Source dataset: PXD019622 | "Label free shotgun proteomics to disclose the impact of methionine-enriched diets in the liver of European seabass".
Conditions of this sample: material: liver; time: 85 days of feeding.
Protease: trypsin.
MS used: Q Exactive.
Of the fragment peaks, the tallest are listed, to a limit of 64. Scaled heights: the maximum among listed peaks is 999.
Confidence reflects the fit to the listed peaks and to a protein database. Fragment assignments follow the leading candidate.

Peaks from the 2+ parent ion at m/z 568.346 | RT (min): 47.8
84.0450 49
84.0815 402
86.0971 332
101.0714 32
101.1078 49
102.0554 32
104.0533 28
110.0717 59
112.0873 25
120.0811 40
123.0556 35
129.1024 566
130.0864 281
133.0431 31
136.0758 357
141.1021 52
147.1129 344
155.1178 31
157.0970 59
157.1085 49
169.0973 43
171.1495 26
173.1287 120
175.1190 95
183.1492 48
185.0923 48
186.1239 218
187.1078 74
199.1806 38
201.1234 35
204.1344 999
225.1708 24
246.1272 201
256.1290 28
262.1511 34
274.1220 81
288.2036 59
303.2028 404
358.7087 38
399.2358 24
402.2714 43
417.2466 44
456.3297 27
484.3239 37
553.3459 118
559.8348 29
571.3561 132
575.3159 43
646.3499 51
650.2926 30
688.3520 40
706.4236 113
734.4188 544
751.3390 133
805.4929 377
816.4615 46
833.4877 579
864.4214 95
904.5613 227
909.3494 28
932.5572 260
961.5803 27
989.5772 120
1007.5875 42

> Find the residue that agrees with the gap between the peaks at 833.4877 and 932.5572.
The residue matching the gap of 99.0695 is valine (V), residue mass 99.0684.

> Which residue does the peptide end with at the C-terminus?
Lysine, K.

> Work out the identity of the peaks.
y2 = 204.1344 | b7 = 833.4877 | y1-H2O = 129.1024 | b6 = 734.4188 | y3 = 303.2028 | imm K-NH3 = 84.0815 | a7 = 805.4929 | imm Y = 136.0758 | y1 = 147.1129 | imm L/I = 86.0971 | y1-NH3 = 130.0864 | b8 = 932.5572 | a8 = 904.5613 | y2-H2O = 186.1239 | b5 = 571.3561 | int(IS-CO) = 173.1287 | b9 = 989.5772 | b5-H2O = 553.3459 | a6 = 706.4236 | y2-NH3 = 187.1078 | int(VG) = 157.0970 | imm K = 101.1078 | b7-NH3 = 816.4615 | b7(2+) = 417.2466 | y4 = 402.2714 | b6-H2O(2+) = 358.7087 | b4 = 484.3239 | int(IS) = 201.1234 | p-NH3(2+) = 559.8348 | a4 = 456.3297 | y9-H2O = 961.5803 | imm R-NH3 = 112.0873

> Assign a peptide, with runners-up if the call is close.
RITISYVVGK [very high, 99%]